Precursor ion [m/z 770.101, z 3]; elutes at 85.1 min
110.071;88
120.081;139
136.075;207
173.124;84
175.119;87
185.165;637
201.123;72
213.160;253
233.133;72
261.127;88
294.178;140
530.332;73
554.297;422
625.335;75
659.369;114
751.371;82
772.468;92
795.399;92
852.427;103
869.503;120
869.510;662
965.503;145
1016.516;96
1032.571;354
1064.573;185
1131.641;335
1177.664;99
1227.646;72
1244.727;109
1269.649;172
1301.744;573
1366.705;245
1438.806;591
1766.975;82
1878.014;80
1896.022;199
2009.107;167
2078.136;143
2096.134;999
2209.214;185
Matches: {"VLSLENTLHGIVYPLEELIR": "very high"}
Chemical formula: C106H174N26O31; Theoretical neutral mass: 2307.2838 Da; Intensity explained: 74%; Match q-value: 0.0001; Observed mass: 2307.281 Da
Peak assignments: 175.12 y1, 530.33 y4, 659.37 y5, 869.51 y7, 1032.57 y8, 1131.64 y9, 1244.73 y10, 1301.74 y11, 1438.81 y12, 1766.98 y15, 1896.02 y16, 2009.11 y17, 2096.13 y18, 2209.21 y19, 213.16 b2, 1064.57 b10, 1177.66 b11, 1878.01 y16-18, 2078.14 y18-18, 185.17 a2, 201.12 int(LS), 110.07 Imm-H, 136.08 Imm-Y

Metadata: Proteins were subjected to digestion with trypsin.